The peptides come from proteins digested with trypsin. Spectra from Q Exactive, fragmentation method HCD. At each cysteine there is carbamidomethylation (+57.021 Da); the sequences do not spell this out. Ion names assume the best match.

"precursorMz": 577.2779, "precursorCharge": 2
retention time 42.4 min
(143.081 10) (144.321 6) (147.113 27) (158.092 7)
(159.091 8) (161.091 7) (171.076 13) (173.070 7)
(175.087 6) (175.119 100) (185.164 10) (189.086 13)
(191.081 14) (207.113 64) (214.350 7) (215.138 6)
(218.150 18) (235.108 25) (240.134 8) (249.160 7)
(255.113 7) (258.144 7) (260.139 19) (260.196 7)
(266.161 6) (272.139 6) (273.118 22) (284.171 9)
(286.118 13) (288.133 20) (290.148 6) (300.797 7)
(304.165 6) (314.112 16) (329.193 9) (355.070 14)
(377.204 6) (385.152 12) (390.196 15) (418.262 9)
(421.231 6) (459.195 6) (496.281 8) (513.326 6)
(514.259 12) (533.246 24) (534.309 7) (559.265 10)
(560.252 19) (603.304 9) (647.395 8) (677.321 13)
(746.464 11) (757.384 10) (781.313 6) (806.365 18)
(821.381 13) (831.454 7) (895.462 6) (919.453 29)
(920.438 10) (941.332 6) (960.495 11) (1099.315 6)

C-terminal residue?
Lysine, i.e. K.

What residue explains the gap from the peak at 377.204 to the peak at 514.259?
The gap comes to 137.055. The residue that fits is histidine (H), residue mass 137.059.

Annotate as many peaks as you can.
y1 = 147.113, y3 = 377.204, y4 = 514.259, y5 = 677.321, y6 = 806.365, y7 = 919.453, b2 = 235.108, y2-H2O = 258.144, y8-NH3++ = 533.246, a2 = 207.113

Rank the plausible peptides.
* AYLEYHTEK (0.99)

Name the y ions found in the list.
y1, y3, y4, y5, y6 and y7.